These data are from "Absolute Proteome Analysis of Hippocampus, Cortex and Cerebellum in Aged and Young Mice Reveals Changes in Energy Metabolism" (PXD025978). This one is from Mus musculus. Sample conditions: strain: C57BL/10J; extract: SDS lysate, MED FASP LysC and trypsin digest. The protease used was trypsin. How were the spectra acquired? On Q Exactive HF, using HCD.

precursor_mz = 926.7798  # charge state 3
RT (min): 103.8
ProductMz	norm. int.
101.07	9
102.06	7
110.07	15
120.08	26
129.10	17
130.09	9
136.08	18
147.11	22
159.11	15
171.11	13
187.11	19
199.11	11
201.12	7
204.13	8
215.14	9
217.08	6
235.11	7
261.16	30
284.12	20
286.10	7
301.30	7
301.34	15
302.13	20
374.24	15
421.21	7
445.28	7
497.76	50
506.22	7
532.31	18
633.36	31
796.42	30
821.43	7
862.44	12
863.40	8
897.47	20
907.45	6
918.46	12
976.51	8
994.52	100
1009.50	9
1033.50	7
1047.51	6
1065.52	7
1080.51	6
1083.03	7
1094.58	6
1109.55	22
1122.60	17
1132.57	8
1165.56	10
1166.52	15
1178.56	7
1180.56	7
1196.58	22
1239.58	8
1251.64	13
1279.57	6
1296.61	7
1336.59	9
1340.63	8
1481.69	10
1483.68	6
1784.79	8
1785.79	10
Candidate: VSDFGLSRFLEDDTSDPTYTSALGGK [fairly confident, 90%]
PTMs: none
Elemental formula: C121H184N30O45
Calculated mass: 2777.3032 Da
Error: +5.2 ppm
Intensity explained: 76%
Cleavages seen: 21 of 25
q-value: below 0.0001
Residues the ladder does not order: V1-S2, S7-R8, F9-L10
Interpreted peaks:
ion	m/z
Imm-E	102.06
Imm-F	120.08
y1-H2O	129.10
y1-NH3	130.09
Imm-Y	136.08
y1	147.11
a2	159.11
internal GL	171.11
b2	187.11
internal PT	199.11
internal LS	201.12
y2	204.13
internal DT	217.08
y3	261.16
b3-H2O	284.12
b3	302.13
y4	374.24
y5	445.28
y10^2	497.76
b5	506.22
y6	532.31
y7	633.36
y8	796.42
b8	862.44
y9	897.47
y10-H2O	976.51
y10	994.52
y20^2	1080.51
y11	1109.55
b10	1122.60
y22^2	1165.56
y12-H2O	1178.56
y12	1196.58
b11	1251.64
b24-NH3^2	1279.57
y24^2	1296.61
b13	1481.69
b16	1784.79
b16 iso1	1785.79